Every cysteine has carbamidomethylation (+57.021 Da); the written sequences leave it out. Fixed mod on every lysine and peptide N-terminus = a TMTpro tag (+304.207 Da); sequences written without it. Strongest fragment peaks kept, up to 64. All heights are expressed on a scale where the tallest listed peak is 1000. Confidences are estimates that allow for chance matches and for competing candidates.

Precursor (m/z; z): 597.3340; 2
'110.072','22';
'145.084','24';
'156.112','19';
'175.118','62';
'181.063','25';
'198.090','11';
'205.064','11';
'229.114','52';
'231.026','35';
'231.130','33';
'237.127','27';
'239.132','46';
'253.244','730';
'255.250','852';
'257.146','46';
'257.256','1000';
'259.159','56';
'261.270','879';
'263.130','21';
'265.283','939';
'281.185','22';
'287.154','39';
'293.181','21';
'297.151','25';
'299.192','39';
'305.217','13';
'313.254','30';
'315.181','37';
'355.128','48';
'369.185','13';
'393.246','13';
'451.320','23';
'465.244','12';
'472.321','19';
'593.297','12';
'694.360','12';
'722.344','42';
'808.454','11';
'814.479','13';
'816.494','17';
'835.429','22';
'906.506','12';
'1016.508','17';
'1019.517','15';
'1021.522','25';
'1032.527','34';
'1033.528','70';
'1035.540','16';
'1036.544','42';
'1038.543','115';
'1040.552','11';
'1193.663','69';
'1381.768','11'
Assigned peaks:
- y_1 +R, 175.118
- y_4 +LAL, 472.321
- b_1 +C, 465.244
- b_2 +Q, 593.297
- b_3 +E, 722.344
- b_4 +L, 835.429
- prec, 1193.663
Leading candidate: CQELALR
Assignment confidence: 0.90
Could also be: n/a
Modified residues: only the fixed ones; Theoretical neutral mass: 1192.6559 Da; Error: -2.0 ppm; Bond coverage: 5 of 6; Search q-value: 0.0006; Protein: Transcriptional coactivator YAP1 (Yap1, A0A9J7FXZ8); Position in protein: 333-339; Organism: Cricetulus griseus; Measured neutral mass: 1192.653 Da

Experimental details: Taxon: Cricetulus griseus. Recorded for this sample: run type: fraction series; strain: CHO-K1 GS; material: cells; extract: tryptic peptides, high pH reversed-phase fraction; fraction: fraction 2. Protein digestion was performed with trypsin. The peptides were measured on timsTOF Pro.